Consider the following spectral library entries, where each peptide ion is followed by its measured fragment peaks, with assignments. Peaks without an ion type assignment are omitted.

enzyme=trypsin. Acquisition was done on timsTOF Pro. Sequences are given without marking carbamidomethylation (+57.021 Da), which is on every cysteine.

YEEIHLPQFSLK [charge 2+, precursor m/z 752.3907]
293.11;15% (b2)
422.15;51% (b3)
494.30;15% (y4)
541.82;20% (y9(2+))
597.83;12% (y10-17(2+))
604.34;26% (y5-18)
606.34;19% (y10(2+))
614.29;13% (b10-17(2+))
662.35;13% (y11-17(2+))
670.86;15% (y11(2+))
671.35;17% (y11(2+) M+1)
672.29;45% (b5)
719.40;100% (y6)
743.88;14% (prec-17(2+))
785.39;13% (b6)
832.49;28% (y7)
Match confidence: 99%

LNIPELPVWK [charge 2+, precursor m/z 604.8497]
313.22;6% (a3)
340.18;10% (IPE internal)
432.26;5% (y3)
434.75;16% (y7(2+))
529.31;54% (y4)
642.40;5% (y5)
771.44;5% (y6)
868.48;100% (y7)
Match confidence: 99%